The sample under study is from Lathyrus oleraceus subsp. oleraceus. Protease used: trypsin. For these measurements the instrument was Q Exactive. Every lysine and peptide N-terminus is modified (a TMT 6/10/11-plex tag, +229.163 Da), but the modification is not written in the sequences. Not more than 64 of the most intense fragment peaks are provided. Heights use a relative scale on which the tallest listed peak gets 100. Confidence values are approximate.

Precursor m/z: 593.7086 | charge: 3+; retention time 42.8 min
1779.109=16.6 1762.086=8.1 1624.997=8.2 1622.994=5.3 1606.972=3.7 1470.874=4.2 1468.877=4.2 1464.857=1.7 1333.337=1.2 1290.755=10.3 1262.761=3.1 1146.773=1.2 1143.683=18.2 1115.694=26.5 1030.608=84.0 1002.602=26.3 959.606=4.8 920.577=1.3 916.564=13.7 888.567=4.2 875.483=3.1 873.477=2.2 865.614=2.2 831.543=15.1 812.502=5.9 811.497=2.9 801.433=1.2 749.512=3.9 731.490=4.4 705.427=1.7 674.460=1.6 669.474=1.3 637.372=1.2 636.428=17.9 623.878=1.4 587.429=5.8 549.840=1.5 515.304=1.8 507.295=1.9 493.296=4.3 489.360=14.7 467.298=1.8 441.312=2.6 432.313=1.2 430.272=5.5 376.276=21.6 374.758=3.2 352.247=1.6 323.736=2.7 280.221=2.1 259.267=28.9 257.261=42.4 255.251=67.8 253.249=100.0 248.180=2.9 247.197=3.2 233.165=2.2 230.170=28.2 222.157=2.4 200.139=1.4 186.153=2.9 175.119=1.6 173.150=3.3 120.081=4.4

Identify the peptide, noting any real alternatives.
  KSGQGNIFIK	very strong

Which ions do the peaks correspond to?
- 120.081: imm F
- 230.170: tag ion
- 376.276: y1
- 430.272: b4^2+
- 489.360: y2
- 507.295: b6-NH3^2+
- 587.429: b1
- 636.428: y3
- 637.372: b8-NH3^2+
- 674.460: b2
- 749.512: y4
- 888.567: a5
- 916.564: b5
- 920.577: y6
- 1030.608: b6
- 1115.694: a7
- 1143.683: b7
- 1262.761: a8
- 1290.755: b8
- 1779.109: p

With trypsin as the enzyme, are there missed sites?
Missed sites: 1, after K1.

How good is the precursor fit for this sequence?
m/z (calc) = 593.7080; error = +0.9 ppm.

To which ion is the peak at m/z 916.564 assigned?
Ion b5 is the peak at m/z 916.564: the first 5 residues (KSGQG), charge 1+.

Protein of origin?
Polyadenylate-binding protein (KIW84_073253, A0A9D4VN47, Pisum sativum), residues 122 to 131.